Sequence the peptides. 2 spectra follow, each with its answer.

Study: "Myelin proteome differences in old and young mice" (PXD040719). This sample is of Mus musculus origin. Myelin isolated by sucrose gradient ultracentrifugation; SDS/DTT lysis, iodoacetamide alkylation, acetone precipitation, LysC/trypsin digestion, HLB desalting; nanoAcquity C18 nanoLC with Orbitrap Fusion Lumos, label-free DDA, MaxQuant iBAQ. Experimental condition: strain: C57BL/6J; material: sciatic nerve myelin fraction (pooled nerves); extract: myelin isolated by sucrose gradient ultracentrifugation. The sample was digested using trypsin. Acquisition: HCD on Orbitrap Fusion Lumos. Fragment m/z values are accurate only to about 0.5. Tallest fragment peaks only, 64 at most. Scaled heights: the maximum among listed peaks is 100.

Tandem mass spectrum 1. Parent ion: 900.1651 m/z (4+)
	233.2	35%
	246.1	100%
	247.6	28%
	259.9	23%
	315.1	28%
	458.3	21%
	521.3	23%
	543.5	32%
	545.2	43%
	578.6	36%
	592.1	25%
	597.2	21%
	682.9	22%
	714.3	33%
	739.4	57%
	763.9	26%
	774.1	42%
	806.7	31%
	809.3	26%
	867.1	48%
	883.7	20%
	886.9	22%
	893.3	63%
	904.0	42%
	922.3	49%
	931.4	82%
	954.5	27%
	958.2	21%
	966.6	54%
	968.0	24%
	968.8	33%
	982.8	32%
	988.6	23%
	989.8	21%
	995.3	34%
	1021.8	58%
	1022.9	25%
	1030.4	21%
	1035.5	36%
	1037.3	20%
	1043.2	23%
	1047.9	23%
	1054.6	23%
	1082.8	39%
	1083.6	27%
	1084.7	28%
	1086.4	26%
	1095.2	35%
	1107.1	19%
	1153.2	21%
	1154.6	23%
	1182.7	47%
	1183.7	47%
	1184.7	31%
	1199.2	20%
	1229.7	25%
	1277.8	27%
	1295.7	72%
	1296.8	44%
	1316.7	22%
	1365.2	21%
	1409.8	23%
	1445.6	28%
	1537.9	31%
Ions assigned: 246.1 [y2], 458.3 [y4], 545.2 [y5], 739.4 [y7], 1082.8 [y10], 1229.7 [y11], 1316.7 [y12], 1445.6 [y13], 774.1 [y14^2+], 867.1 [y16^2+], 966.6 [y19^2+], 1030.4 [y20^2+], 1095.2 [y21^2+], 995.3 [y29^3+], 954.5 [b9], 1182.7 [b11], 592.1 [b11^2+], 1295.7 [b12], 1537.9 [b14], 1199.2 [y23-H2O^2+], 1277.8 [b12-H2O], 233.2 [a2], 1154.6 [a11], 1296.8 [b12 13C]
Rank 1: FLSEHPGGEEVLLEQAGADATESFEDVGHSPDAR with an M+1 precursor 0.90
Organism: Mus musculus

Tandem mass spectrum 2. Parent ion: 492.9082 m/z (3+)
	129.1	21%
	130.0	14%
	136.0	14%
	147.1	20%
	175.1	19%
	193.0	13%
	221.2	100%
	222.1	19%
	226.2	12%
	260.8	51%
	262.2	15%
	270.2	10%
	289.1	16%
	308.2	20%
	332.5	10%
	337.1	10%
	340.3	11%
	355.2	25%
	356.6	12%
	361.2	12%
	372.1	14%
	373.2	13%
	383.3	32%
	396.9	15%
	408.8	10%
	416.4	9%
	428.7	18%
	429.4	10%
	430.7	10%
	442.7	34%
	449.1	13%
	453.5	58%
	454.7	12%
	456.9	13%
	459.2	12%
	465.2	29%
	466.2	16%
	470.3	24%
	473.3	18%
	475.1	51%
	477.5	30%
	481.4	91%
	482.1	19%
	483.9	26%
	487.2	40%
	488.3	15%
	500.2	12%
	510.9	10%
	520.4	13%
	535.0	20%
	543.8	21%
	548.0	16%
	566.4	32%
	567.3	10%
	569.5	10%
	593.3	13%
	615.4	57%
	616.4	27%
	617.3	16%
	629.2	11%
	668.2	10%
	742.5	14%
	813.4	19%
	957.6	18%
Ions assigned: 147.1 [y1], 262.2 [y2], 593.3 [y5], 813.4 [y7], 957.6 [y9], 548.0 [y10^2+], 270.2 [b2], 383.3 [b3], 520.4 [b4], 260.8 [b4^2+], 361.2 [b7^2+], 442.7 [b8^2+], 543.8 [b10^2+], 477.5 [b9-H2O^2+], 129.1 [a1 or y1-H2O], 487.2 [precursor-H2O^3+], 136.0 [imm(Y)]
Rank 1: RIIHGSGYSDEDK 0.99
Organism: Mus musculus
Specificity: one end was not made by the enzyme